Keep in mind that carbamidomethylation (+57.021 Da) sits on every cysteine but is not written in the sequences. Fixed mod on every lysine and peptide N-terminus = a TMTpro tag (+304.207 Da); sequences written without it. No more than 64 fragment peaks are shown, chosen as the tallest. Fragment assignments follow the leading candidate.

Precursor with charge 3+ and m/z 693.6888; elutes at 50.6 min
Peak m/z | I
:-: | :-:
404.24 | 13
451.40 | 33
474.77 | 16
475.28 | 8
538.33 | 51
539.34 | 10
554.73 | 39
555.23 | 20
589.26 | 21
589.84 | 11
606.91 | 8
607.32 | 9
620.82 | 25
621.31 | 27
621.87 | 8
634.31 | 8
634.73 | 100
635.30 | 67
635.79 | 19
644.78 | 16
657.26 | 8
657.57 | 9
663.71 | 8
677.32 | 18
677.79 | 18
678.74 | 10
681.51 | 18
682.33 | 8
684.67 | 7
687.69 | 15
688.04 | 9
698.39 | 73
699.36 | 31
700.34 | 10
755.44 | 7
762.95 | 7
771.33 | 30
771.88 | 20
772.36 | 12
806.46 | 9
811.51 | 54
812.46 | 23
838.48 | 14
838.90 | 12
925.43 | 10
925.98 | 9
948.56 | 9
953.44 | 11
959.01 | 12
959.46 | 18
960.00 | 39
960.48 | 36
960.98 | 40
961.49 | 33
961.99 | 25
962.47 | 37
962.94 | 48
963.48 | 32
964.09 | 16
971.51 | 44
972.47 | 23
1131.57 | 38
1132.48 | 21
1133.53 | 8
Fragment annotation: y1 +K = 451.40 | y2 +S = 538.33 | y3 +C = 698.39 | y4 +L = 811.51 | y5 +H = 948.56 | y5 2+ = 474.77 | y6 2+ +C = 554.73 | y11 2+ = 838.48 | b1 +V = 404.24 | b4 +TYS = 755.44 | b6 +SE = 971.51 | b7 +C = 1131.57 | b8 2+ +H = 634.73 | b10 2+ +LC = 771.33 | precursor-H2O 3+ = 687.69 | y2 isotope = 539.34 | y3 isotope = 699.36 | y4 isotope = 812.46 | b6 isotope = 972.47 | b7 isotope = 1132.48
Best candidate: VTYSSECHLCSK [high]
Molecular formula: C76[13C]14H145N19[15N]4O28S2 | Error: +1.1 ppm | Explained intensity: 44% | Bonds covered: 8 of 11 | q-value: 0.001 | Measured neutral mass: 2078.045 Da | Order taken from the database: T2-S4, S5-E6

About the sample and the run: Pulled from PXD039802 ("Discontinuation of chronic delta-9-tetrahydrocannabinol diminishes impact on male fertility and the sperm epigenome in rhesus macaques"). The sample was obtained from Macaca mulatta. Experimental condition: run type: fraction series; material: seminal fluid; mixed conditions: pre-THC, moderate THC, heavy THC and post-discontinuation samples plus pooled reference. Digestion protease: trypsin. Instrument | Orbitrap Fusion. Fragment m/z values are accurate only to about 0.5.